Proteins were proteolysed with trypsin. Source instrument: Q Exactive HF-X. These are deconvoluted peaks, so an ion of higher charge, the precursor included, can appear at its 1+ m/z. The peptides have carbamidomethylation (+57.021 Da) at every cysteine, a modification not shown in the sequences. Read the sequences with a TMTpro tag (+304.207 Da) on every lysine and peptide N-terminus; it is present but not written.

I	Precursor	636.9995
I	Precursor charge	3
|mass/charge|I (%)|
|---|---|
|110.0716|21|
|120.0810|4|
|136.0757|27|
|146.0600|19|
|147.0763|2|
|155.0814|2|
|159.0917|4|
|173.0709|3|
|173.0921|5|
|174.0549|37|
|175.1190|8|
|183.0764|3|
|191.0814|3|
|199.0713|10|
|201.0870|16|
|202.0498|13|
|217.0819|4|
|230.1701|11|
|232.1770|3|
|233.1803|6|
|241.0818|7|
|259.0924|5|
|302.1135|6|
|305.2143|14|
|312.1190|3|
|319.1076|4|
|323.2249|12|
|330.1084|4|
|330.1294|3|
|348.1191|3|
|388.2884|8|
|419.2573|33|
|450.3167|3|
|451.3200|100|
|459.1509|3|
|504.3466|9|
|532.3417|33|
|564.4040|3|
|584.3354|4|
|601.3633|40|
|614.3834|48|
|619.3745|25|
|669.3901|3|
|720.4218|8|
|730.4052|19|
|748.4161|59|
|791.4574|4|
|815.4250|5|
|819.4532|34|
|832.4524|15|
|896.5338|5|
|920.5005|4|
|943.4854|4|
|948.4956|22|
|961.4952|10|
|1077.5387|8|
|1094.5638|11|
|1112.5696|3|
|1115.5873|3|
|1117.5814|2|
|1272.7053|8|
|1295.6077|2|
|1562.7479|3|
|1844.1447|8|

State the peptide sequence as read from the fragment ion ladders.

In neutral form, the 3+ precursor at m/z 636.9995 has a mass of 1907.977 Da.

y-ion ladder, read starting at the C-terminus, from H2O plus a proton (19.018):
y1 451.3200: +432.3022 = K(+304.21)
y2 614.3834: +163.0634 = Y
y ion 832.4524: +218.0690 = a gap consistent with A + M(+15.99), or M + S
y ion 961.4952: +129.0428 = E
Intact peptide (MH+) less the final y ion: 947.49 = a gap (residues unknown)

The b series goes from the N-terminus, and its starting value is a proton (1.007):
b1 419.2573: +418.2500 = N with the terminal +304.21
b2 532.3417: +113.0844 = L/I
b3 619.3745: +87.0328 = S
b4 748.4161: +129.0416 = E
b5 819.4532: +71.0371 = A
b6 948.4956: +129.0424 = E
b7 1077.5387: +129.0431 = E
b ion 1295.6077: +218.0690 = a gap consistent with A + M(+15.99), or M + S
What remains between the final b ion and the whole peptide (MH+, less water)? 595.37 = a gap consistent with K(+304.21) + Y

From these steps alone: NLSEAEE<gap 218.0690>YK. Each L may be isoleucine.

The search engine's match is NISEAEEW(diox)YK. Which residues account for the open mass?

218.0690 = W(diox) (calculated 218.069)
Whole peptide: calculated 1907.976 Da, measured 1907.977.

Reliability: highly likely
Peak assignments:
451.3200,y1 +K
614.3834,y2 +Y
832.4524,y3 +W(diox)
961.4952,y4 +E
419.2573,b1 +N
532.3417,b2 +I
619.3745,b3 +S
748.4161,b4 +E
819.4532,b5 +A
948.4956,b6 +E
1077.5387,b7 +E
1295.6077,b8 +W(diox)
815.4250,y3-NH3
943.4854,y4-H2O
601.3633,b3-H2O
730.4052,b4-H2O
504.3466,a2
720.4218,a4
791.4574,a5
920.5005,a6
173.0921,int. EA-CO
183.0764,int. EA-H2O
199.0713,int. SE-H2O
201.0870,int. EA
217.0819,int. SE
241.0818,int. EE-H2O
259.0924,int. EE
312.1190,int. EAE-H2O
330.1084,int. EW(diox)-H2O
330.1294,int. EAE
348.1191,int. EW(diox)
136.0757,imm Y
159.0917,imm W
305.2143,tag ion